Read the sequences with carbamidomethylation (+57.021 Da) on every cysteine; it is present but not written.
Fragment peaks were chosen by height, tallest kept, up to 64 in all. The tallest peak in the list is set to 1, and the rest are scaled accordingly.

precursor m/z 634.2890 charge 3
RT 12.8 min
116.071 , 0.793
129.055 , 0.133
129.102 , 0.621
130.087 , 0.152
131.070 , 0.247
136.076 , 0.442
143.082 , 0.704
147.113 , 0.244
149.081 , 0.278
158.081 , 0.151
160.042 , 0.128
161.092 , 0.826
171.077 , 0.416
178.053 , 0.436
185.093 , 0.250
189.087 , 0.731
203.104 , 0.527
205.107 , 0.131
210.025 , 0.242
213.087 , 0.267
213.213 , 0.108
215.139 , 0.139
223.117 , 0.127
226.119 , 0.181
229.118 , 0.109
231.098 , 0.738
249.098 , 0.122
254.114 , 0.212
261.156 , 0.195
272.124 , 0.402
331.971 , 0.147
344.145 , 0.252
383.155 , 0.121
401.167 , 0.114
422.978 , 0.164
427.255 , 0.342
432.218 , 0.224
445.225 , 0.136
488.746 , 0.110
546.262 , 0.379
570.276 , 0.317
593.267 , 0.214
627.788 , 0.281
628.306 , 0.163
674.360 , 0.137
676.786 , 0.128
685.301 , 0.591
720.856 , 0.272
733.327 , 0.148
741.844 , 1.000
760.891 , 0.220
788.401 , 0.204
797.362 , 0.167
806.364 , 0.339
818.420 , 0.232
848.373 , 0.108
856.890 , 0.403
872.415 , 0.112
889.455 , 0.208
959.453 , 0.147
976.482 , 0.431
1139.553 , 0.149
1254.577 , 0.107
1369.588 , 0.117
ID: STTELDDYSTNKNGNNK (confidence 0.99)
Calculated mass: 1899.8446 Da | Bonds covered: 14 of 16 | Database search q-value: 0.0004 | Protein: LIM domain only protein 7 (LMO7, Q8WWI1) | Order not fixed by the main ion series: S1-T2, G14-N15
Annotation: 129.102 y1-H2O; 130.087 y1-NH3; 136.076 imm(Y); 147.113 y1; 161.092 a2; 171.077 b2-H2O; 185.093 int. TT-H2O; 189.087 b2; 203.104 int. TT; 213.087 int. TE-H2O; 229.118 int. LD; 231.098 int. TE; 261.156 y2; 272.124 b3-H2O; 344.145 int. LDD; 401.167 b4-H2O; 432.218 y4; 445.225 y8^2; 488.746 y9^2; 546.262 y5; 570.276 y10^2; 627.788 y11^2; 674.360 y6; 676.786 y12-NH3^2; 685.301 y12^2; 733.327 y13-NH3^2; 741.844 y13^2; 788.401 y7; 797.362 y14-H2O^2; 806.364 y14^2; 848.373 y15-NH3^2; 856.890 y15^2; 872.415 y8-NH3; 889.455 y8; 959.453 y9-NH3; 976.482 y9; 1139.553 y10; 1254.577 y11; 1369.588 y12

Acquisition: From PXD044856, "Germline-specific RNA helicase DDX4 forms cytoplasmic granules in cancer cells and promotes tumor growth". Species sampled: Homo sapiens. The sample: treatment: control IgG immunoprecipitation; extract: immunoprecipitate. Digestion protease: trypsin. Fragmentation by HCD; spectra measured on LTQ Orbitrap Elite.